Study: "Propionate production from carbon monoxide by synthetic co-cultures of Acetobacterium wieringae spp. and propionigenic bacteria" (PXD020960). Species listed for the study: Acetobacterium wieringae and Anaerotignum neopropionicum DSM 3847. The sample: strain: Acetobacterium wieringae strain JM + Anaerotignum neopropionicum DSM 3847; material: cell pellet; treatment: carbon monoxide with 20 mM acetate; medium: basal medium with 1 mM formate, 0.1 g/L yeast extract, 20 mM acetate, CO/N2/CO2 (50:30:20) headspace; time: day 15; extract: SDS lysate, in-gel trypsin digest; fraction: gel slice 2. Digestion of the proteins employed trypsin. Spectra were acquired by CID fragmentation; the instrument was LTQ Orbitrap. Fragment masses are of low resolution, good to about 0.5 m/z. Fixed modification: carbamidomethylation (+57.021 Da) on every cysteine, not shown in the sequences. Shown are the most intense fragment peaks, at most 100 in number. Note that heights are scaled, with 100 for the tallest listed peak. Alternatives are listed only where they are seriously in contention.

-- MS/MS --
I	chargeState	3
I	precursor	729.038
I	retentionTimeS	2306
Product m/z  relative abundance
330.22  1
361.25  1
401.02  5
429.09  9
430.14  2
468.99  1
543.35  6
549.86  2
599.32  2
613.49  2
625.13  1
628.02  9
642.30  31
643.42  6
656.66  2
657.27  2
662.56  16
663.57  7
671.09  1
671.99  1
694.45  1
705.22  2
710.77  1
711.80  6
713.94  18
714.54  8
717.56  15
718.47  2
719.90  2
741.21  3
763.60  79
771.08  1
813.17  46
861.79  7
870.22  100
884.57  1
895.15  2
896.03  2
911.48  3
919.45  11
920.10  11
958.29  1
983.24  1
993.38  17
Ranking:
* EAFVNVVTAGVDKNNMFTTK	99%
Formula: C96H153N25O31S; Cleavages seen: 8 of 19; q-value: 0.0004; Protein's organism: Anaerotignum neopropionicum; Precursor neutral mass: 2184.092 Da; Order not fixed by the main ion series: E1-A2, V7-A9, D12-K20
Ions assigned:
549.86  y_9(2+)
599.32  y_10(2+)
628.02  y_11(2+)
763.60  y_14(2+)
813.17  y_15(2+)
870.22  y_16(2+)
613.49  y_17(3+)
993.38  y_18(2+)
662.56  y_18(3+)
429.09  b_4-18
543.35  b_5-18
642.30  b_6-18
713.94  y_13(2+) or b_14-18(2+)
430.14  b_4-18+i
643.42  b_6-18+i